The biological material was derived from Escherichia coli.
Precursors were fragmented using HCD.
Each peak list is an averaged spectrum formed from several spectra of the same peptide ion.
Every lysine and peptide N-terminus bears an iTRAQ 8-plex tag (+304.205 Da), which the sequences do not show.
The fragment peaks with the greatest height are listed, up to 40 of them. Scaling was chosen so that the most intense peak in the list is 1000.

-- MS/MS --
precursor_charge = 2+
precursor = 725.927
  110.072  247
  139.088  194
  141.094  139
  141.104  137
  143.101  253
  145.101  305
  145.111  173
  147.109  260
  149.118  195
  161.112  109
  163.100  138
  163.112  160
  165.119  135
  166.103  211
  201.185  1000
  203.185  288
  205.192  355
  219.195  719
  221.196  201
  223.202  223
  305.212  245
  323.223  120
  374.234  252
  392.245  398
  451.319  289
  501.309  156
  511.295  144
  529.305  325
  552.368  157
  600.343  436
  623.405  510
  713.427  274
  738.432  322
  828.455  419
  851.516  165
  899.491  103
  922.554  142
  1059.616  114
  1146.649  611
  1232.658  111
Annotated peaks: immonium H at 110.07 | cleaved tag at 305.21 | b1 at 392.25 | y1 at 451.32 | a2 at 501.31 | b2-H2O at 511.30 | b2 at 529.31 | y2 at 552.37 | b3 at 600.34 | y3 at 623.41 | b4 at 713.43 | y4 at 738.43 | b5 at 828.46 | y5 at 851.52 | b6 at 899.49 | y6 at 922.55 | y7 at 1059.62
Peptide matches:
1) SHALN(deam)ATK (very high)
Chemical formula: C49[13C]14H107N17[15N]2O19
Calculated mass: 1449.8401 Da
Share of listed intensity explained: 41%
Cleavages seen: 7 of 7
From protein: Large ribosomal subunit protein bL28 (rpmB, P0A7M2)
Stretches of unproven order: none